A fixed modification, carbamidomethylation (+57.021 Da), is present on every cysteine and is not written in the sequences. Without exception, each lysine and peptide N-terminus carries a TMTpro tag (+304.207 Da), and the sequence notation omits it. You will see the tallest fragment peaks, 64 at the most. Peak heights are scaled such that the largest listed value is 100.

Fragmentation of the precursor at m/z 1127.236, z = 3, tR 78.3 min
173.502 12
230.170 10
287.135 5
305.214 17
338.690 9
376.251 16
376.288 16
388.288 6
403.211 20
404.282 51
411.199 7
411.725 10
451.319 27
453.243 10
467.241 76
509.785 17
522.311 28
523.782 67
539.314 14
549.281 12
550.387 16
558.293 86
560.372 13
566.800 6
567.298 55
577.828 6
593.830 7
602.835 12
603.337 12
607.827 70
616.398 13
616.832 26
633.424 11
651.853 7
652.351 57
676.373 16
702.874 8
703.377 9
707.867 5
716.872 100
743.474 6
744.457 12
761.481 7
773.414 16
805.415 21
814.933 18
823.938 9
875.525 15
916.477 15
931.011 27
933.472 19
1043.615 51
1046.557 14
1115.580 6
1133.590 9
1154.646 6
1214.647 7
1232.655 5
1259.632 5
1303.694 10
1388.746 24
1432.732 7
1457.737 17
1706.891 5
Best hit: AYHEQLSVAEITSSCFEPNSQM[+15.9949]VK
Certainty: high
Modified residues: oxidation on M22
Chemical formula: C134[13C]14H233N33[15N]4O48S2
Calculated mass: 3378.6721 Da
Intensity explained: 65%
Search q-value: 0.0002
Fragment ions:
451.32	y1
550.39	y2
376.25	b1
539.31	b2
676.37	b3
338.69	b3++
805.42	b4
403.21	b4++
933.47	b5
467.24	b5++
1046.56	b6
523.78	b6++
1133.59	b7
567.30	b7++
1232.66	b8
616.83	b8++
1303.69	b9
652.35	b9++
1432.73	b10
716.87	b10++
773.41	b11++
823.94	b12++
633.42	y3-CH4SO
761.48	y4-CH4SO
1115.58	b7-H2O
558.29	b7-H2O++
1214.65	b8-H2O
607.83	b8-H2O++
707.87	b10-H2O++
814.93	b12-H2O++
305.21	whole tag

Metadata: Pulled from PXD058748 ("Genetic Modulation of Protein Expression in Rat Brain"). The analysed material came from Rattus norvegicus. Sample conditions: material: whole brain. Digestion enzyme: trypsin. Spectra were recorded on Orbitrap Fusion using HCD fragmentation.